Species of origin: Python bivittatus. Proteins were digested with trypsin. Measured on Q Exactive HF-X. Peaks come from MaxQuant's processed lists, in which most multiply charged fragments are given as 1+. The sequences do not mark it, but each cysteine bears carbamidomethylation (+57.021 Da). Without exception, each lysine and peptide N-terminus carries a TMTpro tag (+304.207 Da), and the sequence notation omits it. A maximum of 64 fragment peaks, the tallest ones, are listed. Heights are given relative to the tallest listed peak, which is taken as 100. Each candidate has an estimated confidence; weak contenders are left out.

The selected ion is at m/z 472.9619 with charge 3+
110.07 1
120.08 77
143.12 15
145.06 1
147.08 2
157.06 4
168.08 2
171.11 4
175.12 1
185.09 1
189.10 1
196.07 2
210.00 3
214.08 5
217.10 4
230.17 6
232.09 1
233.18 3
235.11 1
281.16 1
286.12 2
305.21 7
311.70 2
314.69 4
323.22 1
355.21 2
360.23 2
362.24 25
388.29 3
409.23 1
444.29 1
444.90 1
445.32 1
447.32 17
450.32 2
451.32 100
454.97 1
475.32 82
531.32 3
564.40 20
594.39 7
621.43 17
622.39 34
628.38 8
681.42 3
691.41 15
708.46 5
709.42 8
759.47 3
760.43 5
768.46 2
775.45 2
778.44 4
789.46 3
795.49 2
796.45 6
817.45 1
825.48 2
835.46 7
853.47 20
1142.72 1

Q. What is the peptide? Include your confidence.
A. GIFSSGLK
Confidence: very high, 99%

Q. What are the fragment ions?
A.
| m/z | ion |
|---|---|
| 120.08 | Imm-F |
| 143.12 | internal-GL-CO |
| 145.06 | internal-SG |
| 171.11 | internal-GL |
| 214.08 | internal-SSG-H2O |
| 217.10 | internal-FS-H2O |
| 232.09 | internal-SSG |
| 235.11 | internal-FS |
| 305.21 | cleaved tag |
| 362.24 | b1+ |
| 447.32 | a2+ |
| 451.32 | y1+ |
| 475.32 | b2+ |
| 564.40 | y2+ |
| 594.39 | a3+ |
| 621.43 | y3+ |
| 622.39 | b3+ |
| 681.42 | a4+ |
| 691.41 | b4-H2O+ |
| 708.46 | y4+ |
| 709.42 | b4+ |
| 768.46 | a5+ |
| 778.44 | b5-H2O+ |
| 795.49 | y5+ |
| 796.45 | b5+ |
| 825.48 | a6+ |
| 835.46 | b6-H2O+ |
| 853.47 | b6+ |